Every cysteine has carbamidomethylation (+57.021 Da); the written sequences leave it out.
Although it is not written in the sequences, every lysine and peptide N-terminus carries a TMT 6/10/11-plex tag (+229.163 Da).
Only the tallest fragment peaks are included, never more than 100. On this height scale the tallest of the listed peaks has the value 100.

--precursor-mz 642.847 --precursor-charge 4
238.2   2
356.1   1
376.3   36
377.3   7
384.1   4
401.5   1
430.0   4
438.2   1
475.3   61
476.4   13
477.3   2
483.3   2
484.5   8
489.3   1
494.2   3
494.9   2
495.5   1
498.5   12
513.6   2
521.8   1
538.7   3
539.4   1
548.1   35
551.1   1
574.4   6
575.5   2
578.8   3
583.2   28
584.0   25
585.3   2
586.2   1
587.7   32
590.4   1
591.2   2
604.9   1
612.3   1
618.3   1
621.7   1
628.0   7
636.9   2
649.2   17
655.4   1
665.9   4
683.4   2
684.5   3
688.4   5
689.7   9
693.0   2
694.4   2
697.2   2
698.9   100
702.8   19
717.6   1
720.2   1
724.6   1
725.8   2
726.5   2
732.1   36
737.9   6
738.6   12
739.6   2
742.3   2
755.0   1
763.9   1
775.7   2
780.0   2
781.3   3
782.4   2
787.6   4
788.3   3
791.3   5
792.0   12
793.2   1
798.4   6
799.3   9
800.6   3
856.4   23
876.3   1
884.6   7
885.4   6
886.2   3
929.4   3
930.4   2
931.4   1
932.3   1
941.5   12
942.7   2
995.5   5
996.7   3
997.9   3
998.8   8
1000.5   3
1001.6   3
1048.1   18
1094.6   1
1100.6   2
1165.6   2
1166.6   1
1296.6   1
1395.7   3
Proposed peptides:
  YM(+15.99)N(+0.98)SGPVVAMVWEGLNVVK - very likely, 95%
Formula: C111[13C]8H188N24[15N]2O32S2
Measured neutral mass: 2567.359 Da
Assignments:
376.3 → y1
475.3 → y2
688.4 → y4
430.0 → y6^2+
587.7 → y8^2+
702.8 → y10^2+
737.9 → y11^2+
787.6 → y12^2+
742.3 → b4
799.3 → b5
995.5 → b7
498.5 → b7^2+
548.1 → b8^2+
583.2 → b9^2+
649.2 → b10^2+
1395.7 → b11
791.3 → b12^2+
856.4 → b13^2+
884.6 → b14^2+
781.3 → b5-18
689.7 → b11-18^2+
377.3 → y1 isotope
476.4 → y2 isotope
782.4 → b5-18 isotope
996.7 → b7 isotope

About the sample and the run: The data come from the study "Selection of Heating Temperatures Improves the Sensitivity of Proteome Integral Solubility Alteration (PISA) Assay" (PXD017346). The sample analysed here came from Homo sapiens. Experimental condition: material: cell line lysate. The proteins had been digested by trypsin. Precursors were fragmented using CID; instrument: Orbitrap Fusion. Expect fragment mass errors of up to 0.5 m/z.